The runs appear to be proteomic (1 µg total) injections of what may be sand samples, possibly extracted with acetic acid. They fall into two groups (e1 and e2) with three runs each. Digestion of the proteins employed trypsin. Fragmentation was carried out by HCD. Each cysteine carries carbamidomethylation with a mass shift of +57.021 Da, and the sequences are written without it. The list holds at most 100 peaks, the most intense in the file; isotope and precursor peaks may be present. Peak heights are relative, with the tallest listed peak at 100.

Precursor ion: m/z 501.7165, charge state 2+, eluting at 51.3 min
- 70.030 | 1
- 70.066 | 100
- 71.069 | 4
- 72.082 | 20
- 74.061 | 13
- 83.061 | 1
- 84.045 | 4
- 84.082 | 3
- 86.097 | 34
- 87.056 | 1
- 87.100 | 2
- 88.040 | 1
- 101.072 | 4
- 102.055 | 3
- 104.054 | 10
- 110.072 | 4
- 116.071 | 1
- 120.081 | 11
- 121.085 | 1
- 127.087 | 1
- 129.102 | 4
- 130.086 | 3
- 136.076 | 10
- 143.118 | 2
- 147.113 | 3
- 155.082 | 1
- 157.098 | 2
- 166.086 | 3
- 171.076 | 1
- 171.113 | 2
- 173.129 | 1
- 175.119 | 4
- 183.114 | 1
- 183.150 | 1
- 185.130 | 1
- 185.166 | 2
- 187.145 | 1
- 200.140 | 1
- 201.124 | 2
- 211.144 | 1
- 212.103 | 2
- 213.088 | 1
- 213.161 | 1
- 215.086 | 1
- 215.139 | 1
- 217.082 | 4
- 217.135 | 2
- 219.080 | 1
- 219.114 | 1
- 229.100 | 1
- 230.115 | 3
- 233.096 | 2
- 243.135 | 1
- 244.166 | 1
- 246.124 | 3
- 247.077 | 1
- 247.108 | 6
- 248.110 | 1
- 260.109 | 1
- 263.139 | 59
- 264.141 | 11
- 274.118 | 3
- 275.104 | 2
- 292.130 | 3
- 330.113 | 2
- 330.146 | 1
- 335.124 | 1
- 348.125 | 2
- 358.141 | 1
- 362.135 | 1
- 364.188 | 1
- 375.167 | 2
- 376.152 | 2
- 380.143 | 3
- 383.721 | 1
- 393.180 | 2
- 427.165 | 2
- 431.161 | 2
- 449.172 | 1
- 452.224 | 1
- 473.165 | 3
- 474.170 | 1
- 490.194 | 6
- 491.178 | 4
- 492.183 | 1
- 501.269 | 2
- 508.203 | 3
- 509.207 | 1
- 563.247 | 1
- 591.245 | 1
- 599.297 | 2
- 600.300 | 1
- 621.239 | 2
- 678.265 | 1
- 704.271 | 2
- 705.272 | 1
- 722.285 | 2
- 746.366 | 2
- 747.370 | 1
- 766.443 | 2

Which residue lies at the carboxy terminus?
The residue is phenylalanine (F).

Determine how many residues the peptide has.
Residues: 8.

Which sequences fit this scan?
  QYTDMTPF, near certain

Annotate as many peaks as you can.
- 70.066: imm(P)
- 263.139: y2
- 74.061: imm(T)
- 120.081: imm(F)
- 264.141: y2 isotope
- 136.076: imm(Y)
- 104.054: imm(M)
- 490.194: b4-H2O
- 491.178: b4-NH3
- 101.072: a1
- 84.045: imm(Q-NH3)
- 217.082: internal TD
- 71.069: imm(P) isotope
- 292.130: b2
- 166.086: y1
- 274.118: b2-H2O
- 380.143: internal YTD
- 508.203: b4
- 375.167: b3-H2O
- 275.104: b2-NH3
- 330.113: internal TDM-H2O
- 621.239: b5-H2O
- 348.125: internal TDM
- 233.096: internal MT
- 376.152: b3-NH3
- 722.285: b6-H2O
- 393.180: b3
- 449.172: internal TDMT
- 362.135: internal YTD-H2O
- 219.080: internal DM-CO
- 247.077: internal DM
- 364.188: y3
- 215.086: internal MT-H2O
- 509.207: b4 isotope
- 121.085: imm(F) isotope
- 88.040: imm(D)
- 492.183: b4-NH3 isotope

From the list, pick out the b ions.
b2, b3 and b4.

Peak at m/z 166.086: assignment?
m/z 166.086: y1, the last residue (F), charge 1+.